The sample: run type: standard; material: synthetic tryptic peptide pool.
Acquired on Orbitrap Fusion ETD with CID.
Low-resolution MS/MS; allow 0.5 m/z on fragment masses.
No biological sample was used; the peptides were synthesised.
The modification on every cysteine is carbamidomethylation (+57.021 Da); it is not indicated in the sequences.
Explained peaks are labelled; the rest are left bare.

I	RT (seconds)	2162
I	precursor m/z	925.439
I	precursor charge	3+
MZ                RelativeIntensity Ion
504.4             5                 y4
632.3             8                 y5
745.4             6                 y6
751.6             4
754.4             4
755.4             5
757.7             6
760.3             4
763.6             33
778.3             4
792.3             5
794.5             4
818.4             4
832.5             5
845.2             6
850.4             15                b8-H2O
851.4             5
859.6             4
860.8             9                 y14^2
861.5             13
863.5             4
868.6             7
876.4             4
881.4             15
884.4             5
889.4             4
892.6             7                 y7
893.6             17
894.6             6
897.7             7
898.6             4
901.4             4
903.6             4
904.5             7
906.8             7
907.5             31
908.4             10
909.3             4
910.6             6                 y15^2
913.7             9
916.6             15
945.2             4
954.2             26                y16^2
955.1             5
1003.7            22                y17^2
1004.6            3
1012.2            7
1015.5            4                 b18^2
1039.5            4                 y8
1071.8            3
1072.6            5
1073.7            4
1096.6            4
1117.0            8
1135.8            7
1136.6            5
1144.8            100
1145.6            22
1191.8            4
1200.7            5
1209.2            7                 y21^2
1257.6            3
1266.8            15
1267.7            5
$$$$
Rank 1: LDEPGEQVSVHTGEQEM(ox)FLQETVR, very strong, 99%
Modified residues: oxidation on M17; Formula: C117H184N32O44S; Monoisotopic mass: 2773.2865 Da; Bond coverage: 10 of 23; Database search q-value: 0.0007; Measured neutral mass: 2773.295 Da; Termini: one end was not made by the enzyme